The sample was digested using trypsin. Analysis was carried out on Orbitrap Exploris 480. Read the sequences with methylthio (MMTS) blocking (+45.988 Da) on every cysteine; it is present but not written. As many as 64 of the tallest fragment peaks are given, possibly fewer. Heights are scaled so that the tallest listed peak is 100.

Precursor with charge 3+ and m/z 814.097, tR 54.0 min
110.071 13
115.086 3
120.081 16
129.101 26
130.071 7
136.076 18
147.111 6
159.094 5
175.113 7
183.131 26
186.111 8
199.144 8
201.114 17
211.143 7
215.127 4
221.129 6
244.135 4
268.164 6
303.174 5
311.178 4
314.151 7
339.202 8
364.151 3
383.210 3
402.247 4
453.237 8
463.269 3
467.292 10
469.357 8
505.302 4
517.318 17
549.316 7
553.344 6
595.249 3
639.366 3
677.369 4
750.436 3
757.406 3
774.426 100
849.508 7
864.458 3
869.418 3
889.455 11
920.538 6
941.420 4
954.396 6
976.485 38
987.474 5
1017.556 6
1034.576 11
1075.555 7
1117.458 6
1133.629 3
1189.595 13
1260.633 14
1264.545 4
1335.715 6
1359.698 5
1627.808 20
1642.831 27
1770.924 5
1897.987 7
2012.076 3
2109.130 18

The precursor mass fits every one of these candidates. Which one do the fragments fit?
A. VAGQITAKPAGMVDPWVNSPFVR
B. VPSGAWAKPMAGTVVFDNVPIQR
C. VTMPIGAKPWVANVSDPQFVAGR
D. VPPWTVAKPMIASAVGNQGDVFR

Which one? C, VTMPIGAKPWVANVSDPQFVAGR.

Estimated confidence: near certain, 99%
Matched peaks: {"120.08": "imm. F", "159.09": "imm. W", "211.14": "internal-PI", "268.16": "internal-PIG", "303.17": "y3", "314.15": "b3-H2O", "339.20": "internal-PIGA", "383.21": "internal-PWV", "402.25": "y4", "549.32": "y5", "677.37": "y6", "757.41": "y7-NH3", "774.43": "y7", "889.46": "y8", "976.49": "y9", "1075.56": "y10", "1189.60": "y11", "1260.63": "y12", "1359.70": "y13", "1642.83": "y15", "1770.92": "y16", "2012.08": "y19", "2109.13": "y20"}